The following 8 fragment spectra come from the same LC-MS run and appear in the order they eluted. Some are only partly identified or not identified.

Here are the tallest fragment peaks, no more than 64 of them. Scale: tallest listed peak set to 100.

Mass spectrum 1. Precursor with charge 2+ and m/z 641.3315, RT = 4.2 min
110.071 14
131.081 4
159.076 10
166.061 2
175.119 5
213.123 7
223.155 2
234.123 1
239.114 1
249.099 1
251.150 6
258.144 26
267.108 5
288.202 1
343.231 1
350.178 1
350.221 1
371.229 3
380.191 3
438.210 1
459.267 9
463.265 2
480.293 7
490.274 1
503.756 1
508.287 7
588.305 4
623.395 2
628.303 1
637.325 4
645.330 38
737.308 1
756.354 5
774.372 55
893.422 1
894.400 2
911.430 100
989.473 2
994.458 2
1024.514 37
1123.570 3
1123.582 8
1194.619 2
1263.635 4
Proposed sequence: SAVLHEGEGNIR, 99%
Molecular formula: C53H88N18O19; Intensity explained: 93%; Precursor neutral mass: 1280.648 Da; Stretches of unproven order: G9-N10
Explained peaks:
* 110.071 = imm. H
* 131.081 = a2
* 159.076 = b2
* 175.119 = y1
* 223.155 = int(LH-CO)
* 239.114 = int(HE-CO)
* 249.099 = int(HE-H2O)
* 251.150 = int(LH)
* 258.144 = b3
* 267.108 = int(HE)
* 288.202 = y2
* 343.231 = a4
* 371.229 = b4
* 380.191 = int(LHE)
* 459.267 = y4
* 480.293 = a5
* 490.274 = b5-H2O
* 503.756 = y9-H2O++
* 508.287 = b5
* 588.305 = y5
* 628.303 = y6-NH3
* 637.325 = b6
* 645.330 = y6
* 756.354 = y7-H2O
* 774.372 = y7
* 893.422 = y8-H2O
* 894.400 = y8-NH3
* 911.430 = y8
* 994.458 = b10
* 1024.514 = y9
* 1123.582 = y10
* 1194.619 = y11

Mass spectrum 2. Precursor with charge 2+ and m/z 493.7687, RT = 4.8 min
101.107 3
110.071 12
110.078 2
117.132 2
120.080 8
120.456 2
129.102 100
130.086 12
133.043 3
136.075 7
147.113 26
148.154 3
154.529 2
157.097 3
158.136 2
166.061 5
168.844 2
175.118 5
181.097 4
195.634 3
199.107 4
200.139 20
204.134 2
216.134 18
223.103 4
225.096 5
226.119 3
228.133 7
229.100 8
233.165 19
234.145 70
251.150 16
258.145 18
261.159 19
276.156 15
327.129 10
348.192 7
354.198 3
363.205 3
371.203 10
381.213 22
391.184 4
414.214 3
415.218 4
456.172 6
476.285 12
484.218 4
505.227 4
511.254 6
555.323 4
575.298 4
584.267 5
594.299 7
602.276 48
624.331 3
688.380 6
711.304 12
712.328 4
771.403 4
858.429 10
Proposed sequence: KSFLSYNK, 99%
Molecular formula: C46H71N11O13; Intensity explained: 38%; Precursor neutral mass: 985.523 Da; Stretches of unproven order: S5-Y6
Explained peaks:
* 101.107 = a1
* 120.080 = imm. F
* 129.102 = y1-H2O
* 130.086 = y1-NH3
* 136.075 = imm. Y
* 147.113 = y1
* 199.107 = b2-NH3
* 216.134 = b2
* 261.159 = y2
* 348.192 = int(SFL)
* 363.205 = b3
* 476.285 = b4
* 511.254 = y4
* 624.331 = y5
* 771.403 = y6
* 858.429 = y7

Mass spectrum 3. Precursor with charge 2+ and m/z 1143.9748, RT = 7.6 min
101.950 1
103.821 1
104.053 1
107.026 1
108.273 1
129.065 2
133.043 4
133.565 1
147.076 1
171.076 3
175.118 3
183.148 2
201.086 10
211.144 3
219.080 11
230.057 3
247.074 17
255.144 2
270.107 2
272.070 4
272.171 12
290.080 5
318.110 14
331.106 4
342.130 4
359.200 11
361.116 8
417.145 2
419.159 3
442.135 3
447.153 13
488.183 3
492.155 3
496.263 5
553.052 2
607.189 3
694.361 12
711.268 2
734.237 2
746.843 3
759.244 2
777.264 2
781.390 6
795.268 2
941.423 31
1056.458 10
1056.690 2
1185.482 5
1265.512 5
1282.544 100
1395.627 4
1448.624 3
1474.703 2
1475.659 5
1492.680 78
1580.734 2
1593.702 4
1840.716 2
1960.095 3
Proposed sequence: DMAEC(+57.02)STPLPEDC(+57.02)SPTHSPR, 99%
Molecular formula: C91H143N27O36S3; Intensity explained: 88%; Precursor neutral mass: 2285.935 Da; Stretches of unproven order: D1-M2, S6-T7, P15-T16
Explained peaks:
* 104.053 = imm. M
* 133.043 = imm. C(cam)
* 175.118 = y1
* 183.148 = int(PL-CO)
* 201.086 = int(AE)
* 211.144 = int(PL)
* 219.080 = a2
* 247.074 = b2
* 255.144 = y2-NH3
* 272.070 = int(EC(+57.02)-H2O)
* 272.171 = y2
* 290.080 = int(EC(+57.02))
* 318.110 = b3
* 342.130 = int(PED)
* 359.200 = y3
* 361.116 = int(AEC(+57.02))
* 419.159 = a4
* 447.153 = b4
* 492.155 = int(MAEC(+57.02))
* 496.263 = y4
* 607.189 = b5
* 694.361 = y6
* 746.843 = y13++
* 781.390 = y7
* 795.268 = b7
* 941.423 = y8
* 1056.458 = y9
* 1185.482 = y10
* 1265.512 = y11-NH3
* 1282.544 = y11
* 1395.627 = y12
* 1475.659 = y13-NH3
* 1492.680 = y13

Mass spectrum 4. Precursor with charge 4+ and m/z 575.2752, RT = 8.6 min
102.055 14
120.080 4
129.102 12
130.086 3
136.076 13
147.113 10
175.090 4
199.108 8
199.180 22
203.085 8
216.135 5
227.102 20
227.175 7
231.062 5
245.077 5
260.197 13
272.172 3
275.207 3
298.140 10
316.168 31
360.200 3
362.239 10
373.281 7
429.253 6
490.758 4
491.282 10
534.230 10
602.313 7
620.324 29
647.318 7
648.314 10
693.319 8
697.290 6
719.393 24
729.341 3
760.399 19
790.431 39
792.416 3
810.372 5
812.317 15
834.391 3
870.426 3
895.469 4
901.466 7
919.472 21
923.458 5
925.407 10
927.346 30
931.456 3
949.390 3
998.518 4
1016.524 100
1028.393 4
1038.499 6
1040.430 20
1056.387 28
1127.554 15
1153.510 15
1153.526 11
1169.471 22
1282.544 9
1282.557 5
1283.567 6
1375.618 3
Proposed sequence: LLDRFDYDDEPEAVEESKK, 99%
Molecular formula: C100H152N24O38; Intensity explained: 62%; Precursor neutral mass: 2297.072 Da; Stretches of unproven order: D3-D6
Explained peaks:
* 102.055 = imm. E
* 120.080 = imm. F
* 129.102 = y1-H2O
* 130.086 = y1-NH3
* 136.076 = imm. Y
* 147.113 = y1
* 199.108 = int(EP-CO)
* 199.180 = a2
* 216.135 = int(SK)
* 227.102 = int(EP)
* 227.175 = b2
* 231.062 = int(DD)
* 245.077 = int(DE)
* 275.207 = y2
* 298.140 = int(PEA)
* 360.200 = y6++
* 362.239 = y3
* 491.282 = y4
* 534.230 = int(DRFD)
* 602.313 = y5-H2O
* 620.324 = y5
* 719.393 = y6
* 760.399 = b6
* 790.431 = y7
* 895.469 = a7
* 901.466 = y8-H2O
* 919.472 = y8
* 923.458 = b7
* 998.518 = y9-H2O
* 1016.524 = y9
* 1127.554 = y10-H2O
* 1153.510 = b9
* 1282.557 = b10
* 1283.567 = b10 13C
* 1375.618 = y12

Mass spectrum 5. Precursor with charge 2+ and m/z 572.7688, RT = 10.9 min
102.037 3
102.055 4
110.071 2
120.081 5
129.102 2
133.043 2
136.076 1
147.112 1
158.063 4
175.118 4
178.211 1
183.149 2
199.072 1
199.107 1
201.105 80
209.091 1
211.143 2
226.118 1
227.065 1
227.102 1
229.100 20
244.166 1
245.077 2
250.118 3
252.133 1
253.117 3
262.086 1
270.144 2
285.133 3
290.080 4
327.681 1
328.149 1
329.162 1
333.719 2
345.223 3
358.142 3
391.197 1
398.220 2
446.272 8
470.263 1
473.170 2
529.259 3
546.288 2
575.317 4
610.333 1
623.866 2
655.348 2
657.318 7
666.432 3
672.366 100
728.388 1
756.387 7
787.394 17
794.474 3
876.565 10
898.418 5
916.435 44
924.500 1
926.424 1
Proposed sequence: MPEDLTEPGR, 40%; or MPDELTEPGR, 15%
The order of two neighbouring residues is in doubt.
Precursor neutral mass: 1143.523 Da
Explained peaks (top candidate):
* 102.055 = imm. E
* 175.118 = y1
* 199.107 = int(PE-CO)
* 201.105 = a2
* 209.091 = int(PE-H2O)
* 227.065 = int(ED-H2O)
* 227.102 = int(PE)
* 229.100 = b2
* 245.077 = int(ED)
* 327.681 = y6-H2O++
* 328.149 = int(TEP)
* 358.142 = b3
* 473.170 = b4
* 672.366 = y6
* 787.394 = y7
* 898.418 = y8-H2O
* 916.435 = y8

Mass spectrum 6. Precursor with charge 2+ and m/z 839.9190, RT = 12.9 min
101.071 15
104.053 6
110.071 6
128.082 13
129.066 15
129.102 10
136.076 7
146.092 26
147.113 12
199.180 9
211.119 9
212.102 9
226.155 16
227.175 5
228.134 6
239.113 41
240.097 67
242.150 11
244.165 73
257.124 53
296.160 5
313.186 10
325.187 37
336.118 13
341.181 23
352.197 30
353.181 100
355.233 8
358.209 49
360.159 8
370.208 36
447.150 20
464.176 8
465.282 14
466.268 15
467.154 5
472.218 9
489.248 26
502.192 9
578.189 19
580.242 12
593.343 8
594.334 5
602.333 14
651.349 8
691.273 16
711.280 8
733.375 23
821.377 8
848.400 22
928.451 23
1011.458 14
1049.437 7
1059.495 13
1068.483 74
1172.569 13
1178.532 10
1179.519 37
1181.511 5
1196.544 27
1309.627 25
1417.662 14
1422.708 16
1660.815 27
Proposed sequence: QQLLQGYDMLMNPK, 99%
Molecular formula: C73H119N19O22S2; Intensity explained: 79%; Precursor neutral mass: 1677.823 Da; Stretches of unproven order: none
Explained peaks:
* 101.071 = a1
* 104.053 = imm. M
* 129.102 = y1-H2O
* 136.076 = imm. Y
* 147.113 = y1
* 199.180 = int(LL-CO)
* 212.102 = int(NP)
* 226.155 = y2-H2O
* 227.175 = int(LL)
* 239.113 = b2-H2O
* 240.097 = b2-NH3
* 242.150 = int(QL)
* 244.165 = y2
* 257.124 = b2
* 336.118 = int(GYD)
* 341.181 = y3-NH3
* 352.197 = b3-H2O
* 353.181 = b3-NH3
* 355.233 = int(QLL)
* 358.209 = y3
* 360.159 = int(DML)
* 370.208 = b3
* 464.176 = int(QGYD)
* 465.282 = b4-H2O
* 466.268 = b4-NH3
* 472.218 = y4-NH3
* 489.248 = y4
* 593.343 = b5-H2O
* 602.333 = y5
* 651.349 = b6-NH3
* 733.375 = y6
* 848.400 = y7
* 928.451 = b8-H2O
* 1011.458 = y8
* 1059.495 = b9-H2O
* 1068.483 = y9
* 1172.569 = b10-H2O
* 1178.532 = y10-H2O
* 1179.519 = y10-NH3
* 1196.544 = y10
* 1309.627 = y11
* 1417.662 = b12-H2O
* 1422.708 = y12

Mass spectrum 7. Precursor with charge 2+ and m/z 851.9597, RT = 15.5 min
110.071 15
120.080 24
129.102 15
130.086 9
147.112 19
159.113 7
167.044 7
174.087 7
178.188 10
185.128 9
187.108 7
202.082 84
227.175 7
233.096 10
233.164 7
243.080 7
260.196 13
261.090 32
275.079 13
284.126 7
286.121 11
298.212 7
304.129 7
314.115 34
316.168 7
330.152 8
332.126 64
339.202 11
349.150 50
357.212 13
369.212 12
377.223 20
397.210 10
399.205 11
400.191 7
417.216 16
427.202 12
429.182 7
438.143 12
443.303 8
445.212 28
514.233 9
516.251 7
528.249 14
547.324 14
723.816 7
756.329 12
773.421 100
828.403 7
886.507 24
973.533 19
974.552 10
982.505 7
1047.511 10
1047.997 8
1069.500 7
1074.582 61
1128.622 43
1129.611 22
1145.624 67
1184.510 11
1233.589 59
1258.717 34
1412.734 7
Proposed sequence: EMALLATSLPEGIMVK, 99%
Molecular formula: C75H131N17O23S2; Intensity explained: 53%; Precursor neutral mass: 1701.905 Da; Stretches of unproven order: E1-M2, P10-E11, G12-I13, M14-V15
Explained peaks:
* 129.102 = y1-H2O
* 130.086 = y1-NH3
* 147.112 = y1
* 185.128 = int(AL)
* 227.175 = int(LL)
* 233.096 = a2
* 243.080 = b2-H2O
* 261.090 = b2
* 284.126 = int(PEG)
* 298.212 = int(ALL)
* 304.129 = a3
* 314.115 = b3-H2O
* 316.168 = int(MAL)
* 332.126 = b3
* 377.223 = y3
* 397.210 = int(LPEG)
* 417.216 = a4
* 427.202 = b4-H2O
* 445.212 = b4
* 528.249 = int(PEGIM)
* 547.324 = y5
* 773.421 = y7
* 886.507 = y8
* 973.533 = y9
* 1074.582 = y10
* 1145.624 = y11
* 1258.717 = y12

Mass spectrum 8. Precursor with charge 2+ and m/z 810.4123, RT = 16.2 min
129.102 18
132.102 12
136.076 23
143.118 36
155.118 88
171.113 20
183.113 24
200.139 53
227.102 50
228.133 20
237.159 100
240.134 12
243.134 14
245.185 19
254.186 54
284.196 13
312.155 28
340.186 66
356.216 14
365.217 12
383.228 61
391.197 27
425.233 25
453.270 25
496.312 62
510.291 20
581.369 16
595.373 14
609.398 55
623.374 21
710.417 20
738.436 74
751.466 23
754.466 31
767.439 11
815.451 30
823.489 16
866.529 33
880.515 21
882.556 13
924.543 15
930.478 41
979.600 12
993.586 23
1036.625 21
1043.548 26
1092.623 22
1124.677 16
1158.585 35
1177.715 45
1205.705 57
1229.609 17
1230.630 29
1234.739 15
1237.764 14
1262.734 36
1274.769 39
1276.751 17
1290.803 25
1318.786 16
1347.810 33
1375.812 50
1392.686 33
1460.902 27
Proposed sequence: NLYADIDAAWQALR, 90%
Molecular formula: C73H110N20O22; Intensity explained: 16%; Precursor neutral mass: 1618.810 Da; Stretches of unproven order: N1-L2, A8-R14
Explained peaks:
* 136.076 = imm. Y
* 200.139 = a2
* 228.133 = b2
* 391.197 = b3
* 815.451 = y7
* 930.478 = y8
* 1043.548 = y9
* 1158.585 = y10
* 1229.609 = y11
* 1392.686 = y12

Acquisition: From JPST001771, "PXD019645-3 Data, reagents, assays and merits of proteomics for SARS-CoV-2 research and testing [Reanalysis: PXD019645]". Sample details: material: cells. The digestion used trypsin. Measurements were performed with Orbitrap Fusion Lumos as the instrument.